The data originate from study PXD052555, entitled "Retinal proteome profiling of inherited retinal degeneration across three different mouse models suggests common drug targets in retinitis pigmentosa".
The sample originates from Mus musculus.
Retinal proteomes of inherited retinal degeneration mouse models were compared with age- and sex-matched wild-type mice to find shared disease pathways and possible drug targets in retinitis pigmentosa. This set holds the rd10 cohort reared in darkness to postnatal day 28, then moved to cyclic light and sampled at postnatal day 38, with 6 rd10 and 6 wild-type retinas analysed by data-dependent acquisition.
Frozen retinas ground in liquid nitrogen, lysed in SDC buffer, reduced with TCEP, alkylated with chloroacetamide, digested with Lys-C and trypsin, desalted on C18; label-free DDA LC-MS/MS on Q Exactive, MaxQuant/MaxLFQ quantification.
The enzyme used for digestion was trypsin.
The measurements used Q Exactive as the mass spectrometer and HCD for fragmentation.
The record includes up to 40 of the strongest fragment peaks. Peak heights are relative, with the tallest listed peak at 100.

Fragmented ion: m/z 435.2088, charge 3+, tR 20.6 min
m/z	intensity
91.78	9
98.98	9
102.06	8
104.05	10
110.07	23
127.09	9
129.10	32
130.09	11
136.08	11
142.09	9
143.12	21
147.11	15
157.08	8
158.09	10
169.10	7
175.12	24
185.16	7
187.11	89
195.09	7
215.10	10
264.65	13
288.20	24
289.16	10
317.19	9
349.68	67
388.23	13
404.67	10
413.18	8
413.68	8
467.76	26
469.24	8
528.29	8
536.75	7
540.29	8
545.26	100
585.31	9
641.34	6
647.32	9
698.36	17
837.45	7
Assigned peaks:
ion	m/z
y1	175.12
y3	317.19
y4	388.23
y6	647.32
y10 2+	545.26
b2	215.10
y1-NH3	158.09
y10-NH3 2+	536.75
a2	187.11
imm. M	104.05
Putative peptide: DVGNRDQMAAAR
Certainty: highly likely, 90%
Chemical formula: C50H86N20O19S; Monoisotopic mass: 1302.6099 Da; Mass error: -4.1 ppm; Explained intensity: 41%; Bonds covered: 5 of 11; Observed mass: 1302.605 Da